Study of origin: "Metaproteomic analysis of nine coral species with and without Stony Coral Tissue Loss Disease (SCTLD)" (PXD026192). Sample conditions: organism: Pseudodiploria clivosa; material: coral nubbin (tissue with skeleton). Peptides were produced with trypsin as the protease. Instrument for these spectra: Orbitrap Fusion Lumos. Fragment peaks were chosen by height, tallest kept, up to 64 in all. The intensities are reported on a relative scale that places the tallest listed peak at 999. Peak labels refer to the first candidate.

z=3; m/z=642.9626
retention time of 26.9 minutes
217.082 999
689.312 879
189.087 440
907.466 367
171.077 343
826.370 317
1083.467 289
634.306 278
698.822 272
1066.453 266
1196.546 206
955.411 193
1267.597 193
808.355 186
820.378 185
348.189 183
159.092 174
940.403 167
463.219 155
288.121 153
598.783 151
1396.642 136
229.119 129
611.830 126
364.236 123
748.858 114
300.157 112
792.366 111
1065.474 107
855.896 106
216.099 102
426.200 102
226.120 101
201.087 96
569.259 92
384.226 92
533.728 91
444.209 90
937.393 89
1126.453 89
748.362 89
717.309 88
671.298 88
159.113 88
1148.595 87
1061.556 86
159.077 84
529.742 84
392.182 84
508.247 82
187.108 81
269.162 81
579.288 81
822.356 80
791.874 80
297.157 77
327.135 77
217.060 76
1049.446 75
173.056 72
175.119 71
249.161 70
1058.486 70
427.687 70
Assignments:
internal SV-CO: 159.113
internal SV: 187.108
a2: 189.087
internal EA: 201.087
internal AGS: 216.099
b2: 217.082
internal VE: 229.119
b3: 288.121
internal VEA: 300.157
b4-H2O: 327.135
y3: 348.189
y4: 463.219
y9-NH3²⁺: 533.728
y10²⁺: 598.783
y11²⁺: 634.306
y6-H2O: 671.298
y6: 689.312
y12²⁺: 698.822
y13²⁺: 748.362
y13²⁺ 13C: 748.858
y14²⁺: 791.874
y7-H2O: 808.355
y15²⁺: 820.378
y7: 826.370
y16²⁺: 855.896
y8-H2O: 937.393
y8: 955.411
y9-H2O: 1065.474
y9-NH3: 1066.453
y9: 1083.467
y10: 1196.546
y11: 1267.597
y12: 1396.642
Proposed sequence: TN[Deamidated]AGSVEAIQEHPEDSNK, probability 95%
Formula: C78H123N23O34
Error: +3.0 ppm
Cleavages seen: 13 of 17
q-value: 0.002